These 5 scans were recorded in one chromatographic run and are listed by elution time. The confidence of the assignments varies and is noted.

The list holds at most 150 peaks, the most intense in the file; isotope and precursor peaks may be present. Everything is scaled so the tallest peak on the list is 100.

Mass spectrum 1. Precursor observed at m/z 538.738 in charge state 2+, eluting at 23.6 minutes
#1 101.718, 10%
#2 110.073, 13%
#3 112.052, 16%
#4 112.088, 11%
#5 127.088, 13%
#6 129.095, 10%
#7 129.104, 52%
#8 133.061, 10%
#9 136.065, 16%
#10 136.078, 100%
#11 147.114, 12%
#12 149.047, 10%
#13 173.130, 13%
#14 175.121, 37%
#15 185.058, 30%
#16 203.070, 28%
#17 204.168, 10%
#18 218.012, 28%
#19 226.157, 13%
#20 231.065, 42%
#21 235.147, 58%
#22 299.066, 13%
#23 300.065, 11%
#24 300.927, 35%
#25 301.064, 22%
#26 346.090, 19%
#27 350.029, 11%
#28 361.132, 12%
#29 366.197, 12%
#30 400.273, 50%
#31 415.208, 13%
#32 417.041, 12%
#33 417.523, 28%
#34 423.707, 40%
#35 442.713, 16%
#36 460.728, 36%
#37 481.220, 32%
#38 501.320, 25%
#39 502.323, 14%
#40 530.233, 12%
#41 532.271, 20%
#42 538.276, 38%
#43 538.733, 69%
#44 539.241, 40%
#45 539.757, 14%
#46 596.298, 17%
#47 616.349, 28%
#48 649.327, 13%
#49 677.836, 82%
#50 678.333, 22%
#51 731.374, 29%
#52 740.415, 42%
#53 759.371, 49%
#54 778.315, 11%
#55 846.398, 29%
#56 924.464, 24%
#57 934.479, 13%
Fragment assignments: y1 +R at 175.12, y3 +PK at 400.27, y4 +T at 501.32, y5 +D at 616.35, y6 +D at 731.37, y6 2+ at 366.20, y7 +D at 846.40, y7 2+ at 423.71, y8 2+ +D at 481.22, b2 +DD at 231.07, b3 +D at 346.09, a2 at 203.07, precursor 2+ at 538.73, Imm-R-NH3 at 112.09, y4 isotope at 502.32
Interpretation: DDDDDTPKR
Conf.: 99%
Lower-ranked matches: none
PTMs: none
Peptide ends: one end was not made by the enzyme
Order taken from the database: P7-K8

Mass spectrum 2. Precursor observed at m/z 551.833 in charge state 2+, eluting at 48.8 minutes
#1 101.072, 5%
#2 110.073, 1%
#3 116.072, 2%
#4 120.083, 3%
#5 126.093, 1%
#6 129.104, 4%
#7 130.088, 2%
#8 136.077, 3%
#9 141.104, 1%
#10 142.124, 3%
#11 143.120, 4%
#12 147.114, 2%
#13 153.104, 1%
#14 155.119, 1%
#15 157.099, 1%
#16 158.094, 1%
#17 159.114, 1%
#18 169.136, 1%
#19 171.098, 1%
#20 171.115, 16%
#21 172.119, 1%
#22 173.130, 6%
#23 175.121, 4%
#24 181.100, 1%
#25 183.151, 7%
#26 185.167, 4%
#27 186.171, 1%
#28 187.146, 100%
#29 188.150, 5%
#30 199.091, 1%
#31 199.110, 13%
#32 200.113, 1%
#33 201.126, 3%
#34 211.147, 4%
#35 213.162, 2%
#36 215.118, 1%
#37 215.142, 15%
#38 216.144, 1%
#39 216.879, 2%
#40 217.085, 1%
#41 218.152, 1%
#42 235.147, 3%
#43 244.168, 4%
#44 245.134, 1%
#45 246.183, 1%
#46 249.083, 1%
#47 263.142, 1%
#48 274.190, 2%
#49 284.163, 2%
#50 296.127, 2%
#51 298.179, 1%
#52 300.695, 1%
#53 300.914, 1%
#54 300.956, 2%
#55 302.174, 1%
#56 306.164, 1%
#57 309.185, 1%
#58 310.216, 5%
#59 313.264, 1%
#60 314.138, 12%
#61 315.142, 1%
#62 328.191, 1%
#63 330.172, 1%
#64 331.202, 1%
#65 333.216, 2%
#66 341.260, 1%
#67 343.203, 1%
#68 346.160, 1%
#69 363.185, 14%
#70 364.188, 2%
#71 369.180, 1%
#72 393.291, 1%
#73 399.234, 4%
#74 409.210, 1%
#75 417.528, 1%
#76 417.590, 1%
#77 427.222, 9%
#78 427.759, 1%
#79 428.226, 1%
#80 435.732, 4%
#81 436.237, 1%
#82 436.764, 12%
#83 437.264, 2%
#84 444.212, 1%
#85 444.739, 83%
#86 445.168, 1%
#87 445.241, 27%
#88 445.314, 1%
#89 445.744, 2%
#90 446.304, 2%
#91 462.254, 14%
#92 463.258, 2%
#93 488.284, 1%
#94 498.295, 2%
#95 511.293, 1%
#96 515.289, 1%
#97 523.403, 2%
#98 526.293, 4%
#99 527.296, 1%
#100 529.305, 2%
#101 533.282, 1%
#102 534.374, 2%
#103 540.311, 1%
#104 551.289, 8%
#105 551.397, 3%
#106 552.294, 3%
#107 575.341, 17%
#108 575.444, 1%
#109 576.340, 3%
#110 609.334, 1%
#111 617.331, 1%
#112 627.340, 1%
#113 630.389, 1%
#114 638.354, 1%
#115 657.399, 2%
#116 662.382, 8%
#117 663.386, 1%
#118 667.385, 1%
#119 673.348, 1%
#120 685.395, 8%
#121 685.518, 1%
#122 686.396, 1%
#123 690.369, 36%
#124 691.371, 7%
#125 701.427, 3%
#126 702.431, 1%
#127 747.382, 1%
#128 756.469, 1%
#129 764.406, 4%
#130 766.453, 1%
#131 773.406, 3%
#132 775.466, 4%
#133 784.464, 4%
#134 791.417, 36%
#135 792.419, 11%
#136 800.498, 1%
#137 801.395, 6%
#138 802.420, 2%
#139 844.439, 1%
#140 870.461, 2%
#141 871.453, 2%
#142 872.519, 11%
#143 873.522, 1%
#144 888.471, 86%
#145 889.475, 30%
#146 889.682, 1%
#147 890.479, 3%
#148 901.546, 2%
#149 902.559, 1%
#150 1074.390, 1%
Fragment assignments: y1 +K at 147.11, y2 +A at 218.15, y6 at 630.39, y7 +A at 701.43, y8 +V at 800.50, y9 +T at 901.55, b2 +SL at 201.13, b3 +T at 302.17, b6 +VAG at 529.31, y1-H2O at 129.10, y1-NH3 at 130.09, b3-H2O at 284.16, b6-H2O at 511.29, a2 at 173.13, y7 isotope at 702.43
Interpretation: SLTVAGELIAK picked at isotope +1
Conf.: 20%
Lower-ranked matches: GLVIGSEVLSK picked at isotope +1 (confidence 10%)
The evidence is split between these peptides.

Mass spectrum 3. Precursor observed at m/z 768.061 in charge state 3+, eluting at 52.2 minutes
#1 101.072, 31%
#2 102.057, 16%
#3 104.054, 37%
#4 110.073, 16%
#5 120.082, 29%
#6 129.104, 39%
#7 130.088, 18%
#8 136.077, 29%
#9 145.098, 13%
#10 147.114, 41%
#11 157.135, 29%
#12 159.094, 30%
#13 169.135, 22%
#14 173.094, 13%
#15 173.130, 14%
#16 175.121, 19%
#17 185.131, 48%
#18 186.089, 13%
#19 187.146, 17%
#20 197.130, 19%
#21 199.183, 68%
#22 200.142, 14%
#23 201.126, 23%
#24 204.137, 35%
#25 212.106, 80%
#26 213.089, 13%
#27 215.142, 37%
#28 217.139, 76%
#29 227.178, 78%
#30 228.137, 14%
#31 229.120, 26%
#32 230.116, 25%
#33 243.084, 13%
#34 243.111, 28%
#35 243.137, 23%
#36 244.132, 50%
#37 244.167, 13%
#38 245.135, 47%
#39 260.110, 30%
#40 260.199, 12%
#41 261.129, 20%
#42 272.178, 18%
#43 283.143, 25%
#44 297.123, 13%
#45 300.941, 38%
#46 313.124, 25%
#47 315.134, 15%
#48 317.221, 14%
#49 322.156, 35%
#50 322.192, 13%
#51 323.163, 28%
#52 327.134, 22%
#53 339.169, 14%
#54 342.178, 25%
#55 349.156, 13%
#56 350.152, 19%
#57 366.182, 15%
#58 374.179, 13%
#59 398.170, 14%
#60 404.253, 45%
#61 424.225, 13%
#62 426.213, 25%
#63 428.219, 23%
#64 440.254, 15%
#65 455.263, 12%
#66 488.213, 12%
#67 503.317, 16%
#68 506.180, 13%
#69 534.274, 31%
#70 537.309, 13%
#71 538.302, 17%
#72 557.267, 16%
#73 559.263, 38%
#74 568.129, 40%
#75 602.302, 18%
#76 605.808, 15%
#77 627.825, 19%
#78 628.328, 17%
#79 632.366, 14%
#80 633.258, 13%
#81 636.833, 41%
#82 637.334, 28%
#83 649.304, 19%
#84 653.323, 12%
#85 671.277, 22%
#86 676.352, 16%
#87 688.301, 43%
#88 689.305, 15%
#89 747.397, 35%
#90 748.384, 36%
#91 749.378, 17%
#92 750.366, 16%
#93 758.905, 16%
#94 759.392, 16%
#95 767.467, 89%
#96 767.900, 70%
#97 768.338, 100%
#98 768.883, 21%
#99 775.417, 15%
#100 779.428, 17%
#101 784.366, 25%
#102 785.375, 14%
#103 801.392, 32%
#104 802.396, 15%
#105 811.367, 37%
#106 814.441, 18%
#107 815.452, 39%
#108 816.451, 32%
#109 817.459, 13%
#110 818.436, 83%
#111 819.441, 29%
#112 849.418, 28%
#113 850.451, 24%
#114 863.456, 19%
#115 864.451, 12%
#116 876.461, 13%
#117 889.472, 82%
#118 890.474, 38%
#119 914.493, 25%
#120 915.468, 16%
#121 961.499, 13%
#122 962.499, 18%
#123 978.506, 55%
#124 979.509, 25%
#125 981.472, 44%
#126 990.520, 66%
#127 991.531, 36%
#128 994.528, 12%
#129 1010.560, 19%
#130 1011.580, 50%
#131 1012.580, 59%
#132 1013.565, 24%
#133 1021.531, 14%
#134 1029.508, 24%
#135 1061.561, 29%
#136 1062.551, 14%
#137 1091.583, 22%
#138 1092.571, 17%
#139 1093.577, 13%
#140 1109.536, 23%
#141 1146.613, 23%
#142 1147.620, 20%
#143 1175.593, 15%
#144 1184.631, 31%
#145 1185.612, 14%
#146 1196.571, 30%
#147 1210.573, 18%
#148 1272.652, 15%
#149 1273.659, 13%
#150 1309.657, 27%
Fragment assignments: y1 +K at 147.11, y2 +G at 204.14, y3 +L at 317.22, y4 +S at 404.25, y5 +V at 503.32, y6 +E at 632.37, y7 +D at 747.40, y8 +A at 818.44, y9 +A at 889.47, y10 +T at 990.52, y11 +A at 1061.56, y12 +N at 1175.59, y13 +P at 1272.65, y13 2+ at 636.83, b3 +MIE at 374.18, b4 +N at 488.21, b5 +A at 559.26, b6 +E at 688.30, b7 +I at 801.39, b9 +ID at 1029.51, y1-H2O at 129.10, y1-NH3 at 130.09, y13-H2O 2+ at 627.83, y17-NH3 2+ at 863.46, b6-NH3 at 671.28, b7-NH3 at 784.37, b10-NH3 at 1109.54, a2 at 217.14, ATA internal at 244.13, PNA internal at 283.14, ENA-H2O internal at 297.12, ENA internal at 315.13, DPN internal at 327.13, DPNA internal at 398.17, IENA internal at 428.22, Imm-E at 102.06, Imm-M at 104.05, y13-H2O 2+ isotope at 628.33, y13 2+ isotope at 637.33, b6 isotope at 689.31, b7-NH3 isotope at 785.38, b7 isotope at 802.40, y8 isotope at 819.44, y9 isotope at 890.47, y10 isotope at 991.53, y13 isotope at 1273.66
Interpretation: MIENAEIIDPNATAADEVSLGK picked at isotope +1
Conf.: 99%
Lower-ranked matches: none
PTMs: none
Order taken from the database: M1-E3, I8-D9

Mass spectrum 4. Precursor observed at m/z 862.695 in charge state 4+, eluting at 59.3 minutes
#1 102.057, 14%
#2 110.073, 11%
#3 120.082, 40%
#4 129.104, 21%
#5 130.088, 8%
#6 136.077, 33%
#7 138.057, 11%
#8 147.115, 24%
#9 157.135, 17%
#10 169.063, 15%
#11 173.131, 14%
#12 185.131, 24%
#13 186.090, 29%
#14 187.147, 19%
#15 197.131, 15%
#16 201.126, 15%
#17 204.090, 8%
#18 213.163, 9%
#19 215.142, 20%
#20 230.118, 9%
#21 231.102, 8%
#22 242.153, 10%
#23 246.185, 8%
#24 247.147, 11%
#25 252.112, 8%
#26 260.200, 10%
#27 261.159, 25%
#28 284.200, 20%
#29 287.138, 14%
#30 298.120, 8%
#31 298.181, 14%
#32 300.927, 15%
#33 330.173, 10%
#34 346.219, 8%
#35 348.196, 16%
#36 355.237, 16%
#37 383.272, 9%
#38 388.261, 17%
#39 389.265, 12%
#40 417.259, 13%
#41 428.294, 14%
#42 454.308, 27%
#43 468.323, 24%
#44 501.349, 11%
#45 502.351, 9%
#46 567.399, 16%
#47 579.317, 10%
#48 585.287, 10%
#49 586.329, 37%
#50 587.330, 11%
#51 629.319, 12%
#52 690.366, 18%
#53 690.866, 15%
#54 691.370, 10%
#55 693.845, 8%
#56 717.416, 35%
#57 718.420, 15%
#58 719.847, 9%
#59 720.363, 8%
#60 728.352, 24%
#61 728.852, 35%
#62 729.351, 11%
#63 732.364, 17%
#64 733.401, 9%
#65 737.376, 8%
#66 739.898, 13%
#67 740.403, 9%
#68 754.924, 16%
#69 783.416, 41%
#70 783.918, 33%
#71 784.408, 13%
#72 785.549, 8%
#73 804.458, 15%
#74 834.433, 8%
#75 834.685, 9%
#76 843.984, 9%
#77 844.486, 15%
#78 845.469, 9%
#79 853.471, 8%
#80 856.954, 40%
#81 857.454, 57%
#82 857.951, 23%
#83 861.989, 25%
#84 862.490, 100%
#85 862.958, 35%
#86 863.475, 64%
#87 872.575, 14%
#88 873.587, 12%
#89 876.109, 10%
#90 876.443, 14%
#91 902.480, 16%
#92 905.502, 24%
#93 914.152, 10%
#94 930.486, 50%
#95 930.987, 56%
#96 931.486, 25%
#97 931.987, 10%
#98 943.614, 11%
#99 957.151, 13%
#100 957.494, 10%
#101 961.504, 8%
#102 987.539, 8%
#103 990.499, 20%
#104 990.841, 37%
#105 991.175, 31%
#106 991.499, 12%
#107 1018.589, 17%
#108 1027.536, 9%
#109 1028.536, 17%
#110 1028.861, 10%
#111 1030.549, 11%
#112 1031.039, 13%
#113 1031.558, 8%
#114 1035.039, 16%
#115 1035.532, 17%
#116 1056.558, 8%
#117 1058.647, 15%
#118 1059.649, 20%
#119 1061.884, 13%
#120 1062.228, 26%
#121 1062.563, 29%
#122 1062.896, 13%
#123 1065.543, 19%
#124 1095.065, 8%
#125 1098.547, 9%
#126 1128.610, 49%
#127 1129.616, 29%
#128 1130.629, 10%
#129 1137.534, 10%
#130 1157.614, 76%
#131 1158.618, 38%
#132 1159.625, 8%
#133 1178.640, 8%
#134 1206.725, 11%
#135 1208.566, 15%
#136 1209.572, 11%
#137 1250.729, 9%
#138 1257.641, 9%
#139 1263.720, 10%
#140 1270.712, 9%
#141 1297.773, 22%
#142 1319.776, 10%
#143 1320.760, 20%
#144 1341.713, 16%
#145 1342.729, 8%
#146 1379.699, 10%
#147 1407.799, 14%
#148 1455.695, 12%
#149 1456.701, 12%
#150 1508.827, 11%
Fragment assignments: y1 +K at 147.12, y3 +GG at 261.16, y6 +PLD at 586.33, y11 at 1128.61, y14 2+ +GGH at 690.37, y15 2+ +V at 739.90, y16 2+ +S at 783.42, y17 2+ +F at 856.95, y18 2+ +F at 930.49, y20 2+ +SL at 1030.55, y21 2+ +E at 1095.07, b2 +IA at 185.13, b3 +Y at 348.20, b9 at 1027.54, b11 2+ +TE at 629.32, b12 2+ +E at 693.85, y1-H2O at 129.10, y1-NH3 at 130.09, b13-H2O at 1455.70, b13-H2O 2+ at 728.35, a2 at 157.14, GGH internal at 252.11, ESL internal at 330.17, Imm-E at 102.06, Imm-H at 110.07, Imm-F at 120.08, Imm-Y at 136.08, y6 isotope at 587.33, y14 2+ isotope at 690.87, y14 2+ 2nd isotope at 691.37, b13-H2O 2+ isotope at 728.85, b13-H2O 2+ 2nd isotope at 729.35, y15 2+ isotope at 740.40, y16 2+ isotope at 783.92, y17 2+ isotope at 857.45, y17 2+ 2nd isotope at 857.95, y18 2+ isotope at 930.99, y18 2+ 2nd isotope at 931.49, y18 2+ 3rd isotope at 931.99, b9 isotope at 1028.54, y11 isotope at 1129.62, y11 2nd isotope at 1130.63, b13-H2O isotope at 1456.70
Interpretation: IAYIVHNTDTEESLFFSVGGHPAFNLPLDGGK picked at isotope +2
Conf.: 90%
Lower-ranked matches: none
PTMs: none
Order taken from the database: I1-A2, I4-D9, T10-E11, S13-L14, G19-H21, P22-L26, P27-D29

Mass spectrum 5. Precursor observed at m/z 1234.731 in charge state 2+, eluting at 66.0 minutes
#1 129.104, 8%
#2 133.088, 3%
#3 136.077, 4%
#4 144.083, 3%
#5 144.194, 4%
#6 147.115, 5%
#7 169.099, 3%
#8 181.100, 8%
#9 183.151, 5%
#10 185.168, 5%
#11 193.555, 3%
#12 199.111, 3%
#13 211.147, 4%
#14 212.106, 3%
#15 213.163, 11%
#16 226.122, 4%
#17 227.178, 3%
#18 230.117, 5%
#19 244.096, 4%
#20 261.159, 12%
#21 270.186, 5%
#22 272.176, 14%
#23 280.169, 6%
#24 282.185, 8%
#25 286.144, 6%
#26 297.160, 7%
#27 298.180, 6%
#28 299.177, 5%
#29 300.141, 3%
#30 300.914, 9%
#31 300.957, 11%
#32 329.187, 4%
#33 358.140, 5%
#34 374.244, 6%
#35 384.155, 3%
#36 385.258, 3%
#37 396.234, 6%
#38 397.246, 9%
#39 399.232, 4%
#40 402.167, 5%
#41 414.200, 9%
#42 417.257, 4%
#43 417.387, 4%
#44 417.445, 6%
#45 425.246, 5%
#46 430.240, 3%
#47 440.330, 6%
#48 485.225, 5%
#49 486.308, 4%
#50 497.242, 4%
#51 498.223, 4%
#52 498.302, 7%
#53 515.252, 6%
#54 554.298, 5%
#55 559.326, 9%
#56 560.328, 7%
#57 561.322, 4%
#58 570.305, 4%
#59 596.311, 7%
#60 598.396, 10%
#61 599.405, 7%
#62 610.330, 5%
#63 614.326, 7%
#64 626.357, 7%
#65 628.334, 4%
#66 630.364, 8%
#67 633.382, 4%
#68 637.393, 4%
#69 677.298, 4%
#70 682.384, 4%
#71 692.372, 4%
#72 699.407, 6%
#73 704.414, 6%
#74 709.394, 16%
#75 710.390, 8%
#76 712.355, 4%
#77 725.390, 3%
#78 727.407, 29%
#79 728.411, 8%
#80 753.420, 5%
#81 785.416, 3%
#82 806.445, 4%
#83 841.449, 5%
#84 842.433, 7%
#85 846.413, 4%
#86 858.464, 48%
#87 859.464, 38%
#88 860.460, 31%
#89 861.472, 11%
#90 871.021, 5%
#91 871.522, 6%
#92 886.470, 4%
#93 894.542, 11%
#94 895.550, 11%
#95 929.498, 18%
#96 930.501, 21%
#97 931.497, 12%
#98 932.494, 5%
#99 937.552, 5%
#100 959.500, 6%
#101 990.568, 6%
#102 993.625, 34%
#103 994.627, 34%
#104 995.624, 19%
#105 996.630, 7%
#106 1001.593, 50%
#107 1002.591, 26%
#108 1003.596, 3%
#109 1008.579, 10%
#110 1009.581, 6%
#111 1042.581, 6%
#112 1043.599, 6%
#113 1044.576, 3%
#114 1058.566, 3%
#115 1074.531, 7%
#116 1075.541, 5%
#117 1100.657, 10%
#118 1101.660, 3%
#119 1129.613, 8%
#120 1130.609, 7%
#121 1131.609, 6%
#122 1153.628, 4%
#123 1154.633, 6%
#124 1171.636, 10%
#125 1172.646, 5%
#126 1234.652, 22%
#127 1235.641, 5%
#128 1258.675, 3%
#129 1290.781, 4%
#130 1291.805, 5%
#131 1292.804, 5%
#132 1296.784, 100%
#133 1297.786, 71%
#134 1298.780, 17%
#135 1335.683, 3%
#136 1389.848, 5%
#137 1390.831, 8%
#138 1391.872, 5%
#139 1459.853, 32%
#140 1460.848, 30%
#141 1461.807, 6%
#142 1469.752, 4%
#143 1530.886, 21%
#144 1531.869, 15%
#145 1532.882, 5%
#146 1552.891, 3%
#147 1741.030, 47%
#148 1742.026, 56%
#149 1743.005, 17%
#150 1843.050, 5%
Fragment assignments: y2 +PR at 272.18, y3 +L at 385.26, y4 +T at 486.31, y5 +F at 633.38, y6 +A at 704.41, y9 +PTV at 1001.59, y10 +V at 1100.66, y12 +PV at 1296.78, y13 +Y at 1459.85, y14 +A at 1530.89, y16 +PI at 1741.03, y16 2+ at 871.02, b2 +VL at 213.16, b5 +LGD at 498.30, b6 +Q at 626.36, b7 +T at 727.41, b9 +PI at 937.55, b10 +A at 1008.58, b11 +Y at 1171.64, b7-H2O at 709.39, b8-H2O at 806.45, b10-H2O at 990.57, b11-H2O at 1153.63, b11-NH3 at 1154.63, a2 at 185.17, VPT-H2O internal at 280.17, PIA internal at 282.19, LGD internal at 286.14, VPT internal at 298.18, VVPT internal at 397.25, LLGD internal at 399.23, GDQT internal at 402.17, Imm-Y at 136.08, b7 isotope at 728.41, y16 2+ isotope at 871.52, y9 isotope at 1002.59, y9 2nd isotope at 1003.60, b10 isotope at 1009.58, y10 isotope at 1101.66, b11 isotope at 1172.65, y12 isotope at 1297.79, y12 2nd isotope at 1298.78, y13 isotope at 1460.85, y16 isotope at 1742.03
Interpretation: VLLGDQTPIAYPVVPTVAFTLPR picked at isotope +1
Conf.: 90%
Lower-ranked matches: none
PTMs: none
Order taken from the database: V1-L2, L3-D5, P8-I9, P12-V13, P15-V17, P22-R23

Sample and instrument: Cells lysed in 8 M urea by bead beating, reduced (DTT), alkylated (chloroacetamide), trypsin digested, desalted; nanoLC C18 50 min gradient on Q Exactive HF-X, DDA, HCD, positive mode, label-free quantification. Recorded for this sample: material: bacterial cells; medium: meat simulation medium; time: exponential growth phase. The protein sample was treated with trypsin for digestion. Instrument: Q Exactive HF-X, HCD.